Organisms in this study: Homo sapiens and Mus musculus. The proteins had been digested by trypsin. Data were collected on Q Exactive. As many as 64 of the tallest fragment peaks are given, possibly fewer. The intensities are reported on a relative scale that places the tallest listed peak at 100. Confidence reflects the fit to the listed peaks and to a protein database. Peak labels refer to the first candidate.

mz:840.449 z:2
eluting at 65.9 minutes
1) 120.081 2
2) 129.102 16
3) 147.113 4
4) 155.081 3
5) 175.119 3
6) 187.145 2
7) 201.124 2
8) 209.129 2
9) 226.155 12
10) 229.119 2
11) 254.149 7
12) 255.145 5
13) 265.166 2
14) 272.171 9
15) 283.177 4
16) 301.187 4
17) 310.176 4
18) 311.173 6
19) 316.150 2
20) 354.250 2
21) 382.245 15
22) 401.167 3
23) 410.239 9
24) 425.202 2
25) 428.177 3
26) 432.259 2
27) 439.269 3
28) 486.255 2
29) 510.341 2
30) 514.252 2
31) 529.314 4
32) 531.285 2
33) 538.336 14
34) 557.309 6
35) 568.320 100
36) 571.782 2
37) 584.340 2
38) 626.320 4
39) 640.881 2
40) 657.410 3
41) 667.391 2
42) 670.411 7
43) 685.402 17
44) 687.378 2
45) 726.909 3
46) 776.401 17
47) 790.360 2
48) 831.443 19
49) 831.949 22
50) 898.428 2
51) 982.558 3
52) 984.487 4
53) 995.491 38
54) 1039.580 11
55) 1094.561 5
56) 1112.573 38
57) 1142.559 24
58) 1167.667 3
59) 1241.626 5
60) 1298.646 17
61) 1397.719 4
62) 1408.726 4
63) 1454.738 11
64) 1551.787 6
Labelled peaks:
- 175.119: y1 +R
- 272.171: y2 +P
- 568.320: y5 +PAQ
- 995.491: y9
- 1142.559: y10 +F
- 571.782: y10²⁺
- 1241.626: y11 +V
- 1298.646: y12 +G
- 1397.719: y13 +V
- 1454.738: y14 +G
- 1551.787: y15 +P
- 776.401: y15²⁺
- 226.155: b2 +KP
- 283.177: b3 +G
- 382.245: b4 +V
- 439.269: b5 +G
- 538.336: b6 +V
- 685.402: b7 +F
- 1112.573: b11
- 1408.726: b14 +PAQ
- 255.145: y2-NH3
- 209.129: b2-NH3
- 265.166: b3-H2O
- 667.391: b7-H2O
- 1094.561: b11-H2O
- 354.250: a4
- 510.341: a6
- 657.410: a7
- 831.443: precursor-H2O²⁺
- 155.081: int. PG
- 254.149: int. PGV
- 311.173: int. PGVG
- 410.239: int. PGVGV
- 428.177: int. PSQD
- 557.309: int. PGVGVF
- 120.081: imm. F
- 831.949: precursor-H2O²⁺+i
Leading candidate: KPGVGVFPSQDPAQPR
ID confidence: confident
Runners-up: n/a
Mods: none; Formula: C75H118N22O22; Explained intensity: 81%; Cleavages seen: 10 of 15; Observed mass: 1678.883 Da